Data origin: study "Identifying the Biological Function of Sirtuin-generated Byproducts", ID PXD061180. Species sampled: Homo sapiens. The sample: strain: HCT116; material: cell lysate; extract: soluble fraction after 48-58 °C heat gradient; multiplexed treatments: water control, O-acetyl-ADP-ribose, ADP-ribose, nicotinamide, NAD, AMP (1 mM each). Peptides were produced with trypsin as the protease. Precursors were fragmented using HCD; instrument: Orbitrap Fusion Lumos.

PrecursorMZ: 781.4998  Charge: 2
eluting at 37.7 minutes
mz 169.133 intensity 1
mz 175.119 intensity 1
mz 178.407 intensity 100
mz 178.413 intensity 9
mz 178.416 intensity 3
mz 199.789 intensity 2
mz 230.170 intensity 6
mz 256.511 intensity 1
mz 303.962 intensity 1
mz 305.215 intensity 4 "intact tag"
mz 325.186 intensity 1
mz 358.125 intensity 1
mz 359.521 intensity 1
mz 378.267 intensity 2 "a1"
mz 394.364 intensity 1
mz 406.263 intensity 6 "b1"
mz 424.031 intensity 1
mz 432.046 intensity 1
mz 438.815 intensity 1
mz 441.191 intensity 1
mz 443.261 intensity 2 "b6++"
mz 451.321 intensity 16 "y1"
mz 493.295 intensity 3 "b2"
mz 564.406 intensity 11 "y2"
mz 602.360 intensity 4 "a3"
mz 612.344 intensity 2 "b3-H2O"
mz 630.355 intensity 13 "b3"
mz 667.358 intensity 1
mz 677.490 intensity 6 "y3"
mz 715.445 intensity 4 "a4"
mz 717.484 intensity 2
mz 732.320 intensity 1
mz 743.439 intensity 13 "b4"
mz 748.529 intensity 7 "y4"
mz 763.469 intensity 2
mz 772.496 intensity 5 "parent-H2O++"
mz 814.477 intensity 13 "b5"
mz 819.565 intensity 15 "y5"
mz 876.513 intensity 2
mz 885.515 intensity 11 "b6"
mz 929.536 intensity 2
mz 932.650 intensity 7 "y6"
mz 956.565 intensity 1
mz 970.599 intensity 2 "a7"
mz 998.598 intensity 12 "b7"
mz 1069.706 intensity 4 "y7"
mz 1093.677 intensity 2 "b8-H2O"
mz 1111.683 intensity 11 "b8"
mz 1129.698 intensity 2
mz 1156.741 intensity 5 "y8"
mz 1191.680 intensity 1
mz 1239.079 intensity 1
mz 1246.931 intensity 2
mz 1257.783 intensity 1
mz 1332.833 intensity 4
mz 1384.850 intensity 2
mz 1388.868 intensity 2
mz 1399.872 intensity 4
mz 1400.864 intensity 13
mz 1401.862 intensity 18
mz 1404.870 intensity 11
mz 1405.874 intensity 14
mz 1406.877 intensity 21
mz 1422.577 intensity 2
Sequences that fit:
1) [TMTpro]-TSHLAALLK[TMTpro] (near certain, 99%)
Molecular formula: C59[13C]14H126N14[15N]4O18
Theoretical neutral mass: 1560.9849 Da
Precursor mass error: +0.1 ppm
Explained intensity: 42%
Bond coverage: 8 of 8
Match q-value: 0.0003